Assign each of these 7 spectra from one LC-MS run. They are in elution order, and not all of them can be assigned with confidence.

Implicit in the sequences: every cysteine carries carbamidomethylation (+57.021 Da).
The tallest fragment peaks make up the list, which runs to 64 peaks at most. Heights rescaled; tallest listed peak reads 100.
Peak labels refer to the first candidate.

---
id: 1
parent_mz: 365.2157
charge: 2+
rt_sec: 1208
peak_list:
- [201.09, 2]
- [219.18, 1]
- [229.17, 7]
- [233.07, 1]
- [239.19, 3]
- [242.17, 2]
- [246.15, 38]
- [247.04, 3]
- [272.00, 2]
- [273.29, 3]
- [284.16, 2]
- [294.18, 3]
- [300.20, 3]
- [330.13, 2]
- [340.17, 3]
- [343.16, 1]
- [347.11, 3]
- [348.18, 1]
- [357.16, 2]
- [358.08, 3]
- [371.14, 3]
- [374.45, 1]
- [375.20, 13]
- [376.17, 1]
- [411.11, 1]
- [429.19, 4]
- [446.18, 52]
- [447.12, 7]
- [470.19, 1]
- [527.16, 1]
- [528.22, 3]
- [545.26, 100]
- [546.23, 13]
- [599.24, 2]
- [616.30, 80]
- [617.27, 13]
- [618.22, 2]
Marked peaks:
246.15  y2
375.20  y3
446.18  y4
545.26  y5
273.29  y5^2
616.30  y6
284.16  b3
229.17  y2-NH3
358.08  y3-NH3
429.19  y4-NH3
528.22  y5-NH3
376.17  y3 13C
447.12  y4 13C
546.23  y5 13C
617.27  y6 13C
Ranking: {"IAVAEAR": 0.90}
Modified residues: none | Matched intensity: 89% | Measured neutral mass: 728.417 Da

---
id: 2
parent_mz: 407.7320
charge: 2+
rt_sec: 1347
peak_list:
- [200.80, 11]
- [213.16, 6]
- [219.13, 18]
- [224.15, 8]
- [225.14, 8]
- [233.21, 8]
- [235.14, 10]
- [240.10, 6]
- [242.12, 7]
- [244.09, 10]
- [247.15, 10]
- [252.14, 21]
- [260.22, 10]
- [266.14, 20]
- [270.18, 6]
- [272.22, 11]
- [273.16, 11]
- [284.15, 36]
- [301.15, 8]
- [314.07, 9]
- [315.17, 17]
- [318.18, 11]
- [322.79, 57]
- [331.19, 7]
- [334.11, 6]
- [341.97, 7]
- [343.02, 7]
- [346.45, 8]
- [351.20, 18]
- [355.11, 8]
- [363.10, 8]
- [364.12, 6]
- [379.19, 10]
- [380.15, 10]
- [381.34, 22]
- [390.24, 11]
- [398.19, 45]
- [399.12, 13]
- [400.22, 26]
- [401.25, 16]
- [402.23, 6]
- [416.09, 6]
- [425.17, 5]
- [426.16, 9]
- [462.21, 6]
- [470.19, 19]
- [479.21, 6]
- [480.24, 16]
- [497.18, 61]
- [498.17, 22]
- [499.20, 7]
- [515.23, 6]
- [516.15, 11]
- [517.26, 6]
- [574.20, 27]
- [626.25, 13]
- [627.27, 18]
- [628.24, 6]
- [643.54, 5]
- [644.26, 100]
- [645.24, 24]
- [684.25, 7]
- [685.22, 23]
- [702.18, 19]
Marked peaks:
284.15  y2
398.19  y3
497.18  y4
644.26  y5
322.79  y5^2
379.19  y6^2
318.18  b3
266.14  y2-H2O
380.15  y3-H2O
479.21  y4-H2O
480.24  y4-NH3
627.27  y5-NH3
399.12  y3 13C
498.17  y4 13C
628.24  y5-NH3 13C
645.24  y5 13C
Ranking: {"GLFVNHK": 0.90}
Modified residues: none | Matched intensity: 47% | Measured neutral mass: 813.449 Da

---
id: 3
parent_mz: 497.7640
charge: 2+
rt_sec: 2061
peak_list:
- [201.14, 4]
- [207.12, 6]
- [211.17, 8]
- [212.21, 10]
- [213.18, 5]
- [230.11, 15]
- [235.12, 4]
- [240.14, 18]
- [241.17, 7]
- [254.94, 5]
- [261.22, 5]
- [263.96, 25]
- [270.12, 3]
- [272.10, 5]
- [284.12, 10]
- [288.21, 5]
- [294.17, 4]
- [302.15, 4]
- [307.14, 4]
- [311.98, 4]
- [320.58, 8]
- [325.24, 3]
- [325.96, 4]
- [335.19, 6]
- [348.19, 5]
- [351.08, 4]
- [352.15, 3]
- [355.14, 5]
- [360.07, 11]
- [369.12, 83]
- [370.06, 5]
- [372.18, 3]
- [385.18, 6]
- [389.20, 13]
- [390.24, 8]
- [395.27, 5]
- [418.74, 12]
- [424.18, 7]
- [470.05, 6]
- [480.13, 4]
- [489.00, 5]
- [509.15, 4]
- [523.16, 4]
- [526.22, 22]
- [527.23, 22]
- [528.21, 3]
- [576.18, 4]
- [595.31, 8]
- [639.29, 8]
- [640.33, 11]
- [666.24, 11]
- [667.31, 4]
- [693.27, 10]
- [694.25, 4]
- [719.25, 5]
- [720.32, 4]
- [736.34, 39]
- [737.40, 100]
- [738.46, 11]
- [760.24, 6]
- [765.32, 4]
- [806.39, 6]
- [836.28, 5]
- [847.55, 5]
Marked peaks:
294.17  y2
395.27  y3
595.31  y5
666.24  y6
230.11  b2
212.21  b2-H2O
667.31  y6 13C
Ranking: {"DNVASITFK": 0.80}
Measured neutral mass: 993.513 Da

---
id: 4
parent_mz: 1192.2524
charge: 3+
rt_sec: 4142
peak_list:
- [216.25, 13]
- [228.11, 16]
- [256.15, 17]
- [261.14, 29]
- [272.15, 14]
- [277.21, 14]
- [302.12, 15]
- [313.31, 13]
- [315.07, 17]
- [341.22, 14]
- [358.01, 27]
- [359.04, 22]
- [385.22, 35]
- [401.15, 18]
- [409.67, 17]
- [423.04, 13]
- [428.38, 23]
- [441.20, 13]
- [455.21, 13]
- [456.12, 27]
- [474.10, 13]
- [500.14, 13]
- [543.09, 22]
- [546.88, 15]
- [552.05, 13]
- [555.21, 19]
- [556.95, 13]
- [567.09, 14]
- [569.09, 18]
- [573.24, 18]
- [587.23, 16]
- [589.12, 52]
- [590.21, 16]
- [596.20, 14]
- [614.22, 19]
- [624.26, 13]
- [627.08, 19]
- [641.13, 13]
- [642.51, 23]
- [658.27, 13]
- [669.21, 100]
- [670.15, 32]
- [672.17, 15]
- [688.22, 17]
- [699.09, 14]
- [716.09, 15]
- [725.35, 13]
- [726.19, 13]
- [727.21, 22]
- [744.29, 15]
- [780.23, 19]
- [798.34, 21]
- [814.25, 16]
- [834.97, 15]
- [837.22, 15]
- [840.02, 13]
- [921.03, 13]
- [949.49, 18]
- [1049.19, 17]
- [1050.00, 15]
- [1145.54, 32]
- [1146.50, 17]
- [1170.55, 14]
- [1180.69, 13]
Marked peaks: no assignments
Ranking: no confident match
Measured neutral mass: 3573.735 Da

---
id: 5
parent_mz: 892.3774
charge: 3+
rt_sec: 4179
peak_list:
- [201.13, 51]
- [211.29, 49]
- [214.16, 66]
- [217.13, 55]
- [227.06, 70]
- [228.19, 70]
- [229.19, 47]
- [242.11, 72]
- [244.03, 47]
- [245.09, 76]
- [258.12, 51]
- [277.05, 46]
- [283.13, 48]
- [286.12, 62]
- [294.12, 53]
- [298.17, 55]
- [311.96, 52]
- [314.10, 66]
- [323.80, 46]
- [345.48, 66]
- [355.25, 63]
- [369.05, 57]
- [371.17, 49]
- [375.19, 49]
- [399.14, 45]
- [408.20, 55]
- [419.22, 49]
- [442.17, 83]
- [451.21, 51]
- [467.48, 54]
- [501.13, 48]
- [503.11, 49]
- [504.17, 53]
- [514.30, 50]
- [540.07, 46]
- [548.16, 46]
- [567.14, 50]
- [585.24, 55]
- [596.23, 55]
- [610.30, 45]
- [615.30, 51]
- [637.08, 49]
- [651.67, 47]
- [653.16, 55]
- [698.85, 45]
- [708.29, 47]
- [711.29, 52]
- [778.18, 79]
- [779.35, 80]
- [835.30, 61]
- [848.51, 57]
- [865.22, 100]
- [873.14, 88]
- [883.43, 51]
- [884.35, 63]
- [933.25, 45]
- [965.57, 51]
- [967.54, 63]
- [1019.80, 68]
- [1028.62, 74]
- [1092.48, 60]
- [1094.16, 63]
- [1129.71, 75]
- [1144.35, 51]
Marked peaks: no assignments
Ranking: none found
Measured neutral mass: 2674.110 Da

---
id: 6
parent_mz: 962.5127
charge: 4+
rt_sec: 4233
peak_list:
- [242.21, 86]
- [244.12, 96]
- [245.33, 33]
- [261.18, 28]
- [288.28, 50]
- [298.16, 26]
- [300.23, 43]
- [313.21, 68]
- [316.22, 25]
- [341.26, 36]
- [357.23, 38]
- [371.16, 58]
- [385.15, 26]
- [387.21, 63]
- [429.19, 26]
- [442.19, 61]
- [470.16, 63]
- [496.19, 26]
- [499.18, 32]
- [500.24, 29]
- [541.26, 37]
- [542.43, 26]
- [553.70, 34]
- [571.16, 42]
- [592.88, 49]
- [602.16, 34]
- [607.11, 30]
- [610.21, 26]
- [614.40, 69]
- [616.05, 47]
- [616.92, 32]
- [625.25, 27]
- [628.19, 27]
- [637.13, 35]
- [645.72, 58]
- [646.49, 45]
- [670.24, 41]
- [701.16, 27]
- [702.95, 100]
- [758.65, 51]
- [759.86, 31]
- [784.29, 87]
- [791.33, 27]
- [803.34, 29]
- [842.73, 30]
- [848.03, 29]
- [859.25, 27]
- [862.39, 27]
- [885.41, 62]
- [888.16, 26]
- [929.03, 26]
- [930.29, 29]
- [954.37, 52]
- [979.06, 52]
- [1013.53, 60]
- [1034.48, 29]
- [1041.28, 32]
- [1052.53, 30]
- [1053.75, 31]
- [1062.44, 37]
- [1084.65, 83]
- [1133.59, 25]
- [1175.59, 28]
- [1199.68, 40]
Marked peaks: no assignments
Ranking: no reliable match
Measured neutral mass: 3846.022 Da

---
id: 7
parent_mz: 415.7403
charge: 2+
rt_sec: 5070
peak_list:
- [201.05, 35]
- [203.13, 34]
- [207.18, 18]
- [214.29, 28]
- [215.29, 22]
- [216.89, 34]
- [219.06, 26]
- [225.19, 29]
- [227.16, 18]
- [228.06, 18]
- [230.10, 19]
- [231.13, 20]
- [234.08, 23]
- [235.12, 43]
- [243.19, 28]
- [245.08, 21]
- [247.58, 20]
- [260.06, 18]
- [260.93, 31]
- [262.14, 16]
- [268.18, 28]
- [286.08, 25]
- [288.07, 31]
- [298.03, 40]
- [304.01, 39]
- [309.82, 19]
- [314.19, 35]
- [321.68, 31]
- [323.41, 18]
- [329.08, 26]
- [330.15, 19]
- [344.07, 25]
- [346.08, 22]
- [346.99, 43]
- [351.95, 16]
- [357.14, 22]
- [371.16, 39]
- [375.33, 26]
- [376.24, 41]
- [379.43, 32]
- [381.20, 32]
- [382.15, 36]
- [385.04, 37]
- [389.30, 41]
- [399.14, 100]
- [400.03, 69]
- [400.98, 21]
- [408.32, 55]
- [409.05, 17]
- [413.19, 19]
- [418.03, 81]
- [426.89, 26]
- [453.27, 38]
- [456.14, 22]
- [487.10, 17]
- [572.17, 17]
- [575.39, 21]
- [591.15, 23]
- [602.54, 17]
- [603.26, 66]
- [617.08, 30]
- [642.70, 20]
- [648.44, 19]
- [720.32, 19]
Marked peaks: no assignments
Ranking: no reliable match
Measured neutral mass: 829.466 Da

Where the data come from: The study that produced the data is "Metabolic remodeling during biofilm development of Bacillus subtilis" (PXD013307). The sample analysed here came from Bacillus subtilis subsp. subtilis NCIB 3610 = ATCC 6051 = DSM 10. Sample details: strain: NCIB 3610; material: pellicle biofilm cells; time: 28 h. Digestion of the proteins employed trypsin. The technique used to fragment the peptides was HCD. Fragments were measured at unit resolution, so match them within 0.5 m/z.